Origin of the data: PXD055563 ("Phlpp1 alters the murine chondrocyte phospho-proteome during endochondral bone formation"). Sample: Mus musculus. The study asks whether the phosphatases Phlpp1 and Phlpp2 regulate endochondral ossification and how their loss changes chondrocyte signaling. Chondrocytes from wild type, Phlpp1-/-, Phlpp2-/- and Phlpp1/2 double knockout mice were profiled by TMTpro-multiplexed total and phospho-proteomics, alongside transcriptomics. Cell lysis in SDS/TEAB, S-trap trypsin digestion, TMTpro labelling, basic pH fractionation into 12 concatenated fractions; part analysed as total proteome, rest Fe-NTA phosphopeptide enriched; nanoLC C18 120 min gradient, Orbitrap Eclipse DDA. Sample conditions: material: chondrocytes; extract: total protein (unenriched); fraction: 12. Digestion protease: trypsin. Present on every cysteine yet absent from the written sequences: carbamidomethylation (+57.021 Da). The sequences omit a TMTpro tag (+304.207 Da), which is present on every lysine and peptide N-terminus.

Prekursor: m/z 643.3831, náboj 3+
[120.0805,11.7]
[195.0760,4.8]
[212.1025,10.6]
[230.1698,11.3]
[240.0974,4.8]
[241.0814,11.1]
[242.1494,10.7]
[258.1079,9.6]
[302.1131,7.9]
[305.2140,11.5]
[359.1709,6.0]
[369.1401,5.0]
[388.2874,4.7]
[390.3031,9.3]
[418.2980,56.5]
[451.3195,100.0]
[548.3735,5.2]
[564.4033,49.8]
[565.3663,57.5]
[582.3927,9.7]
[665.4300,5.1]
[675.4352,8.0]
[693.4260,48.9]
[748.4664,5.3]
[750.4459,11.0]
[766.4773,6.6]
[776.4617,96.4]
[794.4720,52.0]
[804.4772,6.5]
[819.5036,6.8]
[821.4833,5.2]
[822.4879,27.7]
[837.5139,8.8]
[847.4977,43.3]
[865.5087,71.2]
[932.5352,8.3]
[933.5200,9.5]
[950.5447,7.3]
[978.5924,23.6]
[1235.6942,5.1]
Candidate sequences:
1. LFQTALQEEIK, 99%
Chemical formula: C76[13C]14H148N16[15N]4O25
Calculated monoisotopic mass: 1927.1276 Da
Share of listed intensity explained: 88%
Source protein: Ras GTPase-activating-like protein IQGAP1 (Iqgap1, Q9JKF1)
Protein positions: 1025-1035
Organism: Mus musculus
Precursor neutral mass: 1927.127 Da
Fragment matches:
451.3195	y1
776.4617	b4-H2O
865.5087	b5
565.3663	b2
418.2980	b1
794.4720	b4
564.4033	y2
693.4260	b3
847.4977	b5-H2O
822.4879	y4
978.5924	b6
120.0805	imm F
305.2140	intact tag
242.1494	internal-LQ
258.1079	internal-QE
933.5200	y5-NH3
390.3031	a1
837.5139	a5
932.5352	y5-H2O
675.4352	y3-H2O
950.5447	y5
766.4773	a4
804.4772	y4-H2O
665.4300	a3
1235.6942	b8
240.0974	internal-QE-H2O